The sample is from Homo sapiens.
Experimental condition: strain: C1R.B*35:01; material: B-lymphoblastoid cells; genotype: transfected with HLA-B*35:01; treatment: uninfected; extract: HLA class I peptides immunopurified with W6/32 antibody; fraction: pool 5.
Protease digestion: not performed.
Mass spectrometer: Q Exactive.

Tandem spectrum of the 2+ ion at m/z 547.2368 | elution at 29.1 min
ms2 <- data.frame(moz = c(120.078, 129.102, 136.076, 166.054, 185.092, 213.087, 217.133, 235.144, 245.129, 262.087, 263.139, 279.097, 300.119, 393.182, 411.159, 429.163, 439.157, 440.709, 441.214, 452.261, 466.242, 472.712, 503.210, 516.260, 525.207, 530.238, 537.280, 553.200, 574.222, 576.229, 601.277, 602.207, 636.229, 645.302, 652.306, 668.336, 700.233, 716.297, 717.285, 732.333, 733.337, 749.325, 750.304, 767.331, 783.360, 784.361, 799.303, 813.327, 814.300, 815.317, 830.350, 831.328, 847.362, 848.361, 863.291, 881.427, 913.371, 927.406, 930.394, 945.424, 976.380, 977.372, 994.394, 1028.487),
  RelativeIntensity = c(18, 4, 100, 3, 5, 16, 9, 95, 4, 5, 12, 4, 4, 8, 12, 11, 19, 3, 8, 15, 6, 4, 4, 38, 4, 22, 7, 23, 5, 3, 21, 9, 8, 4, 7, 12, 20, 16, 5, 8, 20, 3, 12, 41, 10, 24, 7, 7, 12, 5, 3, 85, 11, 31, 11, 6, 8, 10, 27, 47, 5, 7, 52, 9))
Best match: VYDDAHNM[Oxidation]L, probability 99%
PTMs: oxidation on M8
Elemental formula: C46H68N12O17S
Calculated mass: 1092.4546 Da
Mass error: +4.1 ppm
Share of listed intensity explained: 54%
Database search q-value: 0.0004
Protein's organism: Homo sapiens
Stretches of unproven order: N7-L9
Fragment matches:
immonium Y 136.08
a2 235.14
y7 831.33
y8 994.39
y7-CH4SO 767.33
y8-CH4SO 930.39
y4 530.24
y5 601.28
DDAH internal 439.16
y6 716.30
y7-NH3 814.30
b2 263.14
y3 393.18
y6-CH4SO 652.31
y7-H2O 813.33
y5-CH4SO 537.28
y8-NH3 977.37
y4-CH4SO 466.24
NM[Oxidation] internal 262.09
y8-H2O 976.38
YD internal 279.10
b2-H2O 245.13
Probable co-eluting peptide: FPDSEPPRM[Oxidation] (2+, m/z 546.25): y1 166.05, y4 516.26, b5 576.23, y5 645.30, y6 732.33, y7 847.36